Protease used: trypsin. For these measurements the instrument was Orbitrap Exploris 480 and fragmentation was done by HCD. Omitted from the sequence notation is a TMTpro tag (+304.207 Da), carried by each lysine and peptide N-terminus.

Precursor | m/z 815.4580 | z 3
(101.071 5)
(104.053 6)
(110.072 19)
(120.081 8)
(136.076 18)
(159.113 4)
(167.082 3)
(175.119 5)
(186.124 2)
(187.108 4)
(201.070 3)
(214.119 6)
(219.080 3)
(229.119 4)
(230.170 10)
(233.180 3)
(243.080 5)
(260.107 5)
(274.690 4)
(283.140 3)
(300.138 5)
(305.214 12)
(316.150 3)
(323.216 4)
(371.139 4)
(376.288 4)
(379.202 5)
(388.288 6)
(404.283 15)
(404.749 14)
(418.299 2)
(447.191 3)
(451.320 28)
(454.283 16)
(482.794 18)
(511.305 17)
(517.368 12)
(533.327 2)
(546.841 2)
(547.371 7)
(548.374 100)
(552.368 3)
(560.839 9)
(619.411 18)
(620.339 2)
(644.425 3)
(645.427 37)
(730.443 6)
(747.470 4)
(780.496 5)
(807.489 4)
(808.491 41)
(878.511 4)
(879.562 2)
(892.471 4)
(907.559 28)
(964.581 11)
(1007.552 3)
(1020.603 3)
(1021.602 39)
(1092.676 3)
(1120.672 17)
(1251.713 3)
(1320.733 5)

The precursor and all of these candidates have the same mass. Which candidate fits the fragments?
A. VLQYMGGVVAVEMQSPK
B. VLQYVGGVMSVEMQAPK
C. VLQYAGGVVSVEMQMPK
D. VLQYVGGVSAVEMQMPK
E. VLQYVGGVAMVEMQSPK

B
Matched b and y ions: 8 for A, 16 for B, 7 for C, 11 for D and 11 for E.

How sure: 99%
Peak labels: Q immonium (101.071); M immonium (104.053); Y immonium (136.076); internal-SV-28 (159.113); internal-SV (187.108); internal-MS-18 (201.070); internal-VGG (214.119); internal-MS (219.080); internal-VE (229.119); internal-MQ (260.107); y2^2+ (274.690); whole tag (305.214); internal-SVE (316.150); a1 (376.288); b1 (404.283); internal-MSVE (447.191); y1 (451.320); b2 (517.368); y2 (548.374); y3 (619.411); b3 (645.427); y4-17 (730.443); y4 (747.470); a4 (780.496); b4 (808.491); y5 (878.511); a5 (879.562); b5 (907.559); b6 (964.581); y6 (1007.552); b7 (1021.602); a8 (1092.676); b8 (1120.672); b9 (1251.713); b10-18 (1320.733)